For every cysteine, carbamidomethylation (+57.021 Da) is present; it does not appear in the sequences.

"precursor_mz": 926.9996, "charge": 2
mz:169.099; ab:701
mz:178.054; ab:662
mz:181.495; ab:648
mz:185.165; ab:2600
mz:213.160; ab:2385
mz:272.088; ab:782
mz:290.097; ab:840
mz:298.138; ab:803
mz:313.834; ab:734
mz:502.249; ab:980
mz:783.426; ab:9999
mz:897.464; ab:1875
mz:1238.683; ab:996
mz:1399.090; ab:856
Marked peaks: y7 783.43 | y8 897.46 | y11 1238.68 | b2 213.16 | b5 502.25 | a2 185.17 | int(PA) 169.10 | int(SSD-18) 272.09 | int(SSD) 290.10 | int(PAE) 298.14
Top hit: VLSSDIDLLNPPAELEK (confidence 90%)
Elemental formula: C82H137N19O29 | Calculated mass: 1851.9830 Da | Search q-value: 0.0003

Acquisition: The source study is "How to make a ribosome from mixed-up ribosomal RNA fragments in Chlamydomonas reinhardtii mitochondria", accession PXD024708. Species of origin: Chlamydomonas reinhardtii. The enzyme used for digestion was trypsin. What were the spectra measured on? Q Exactive.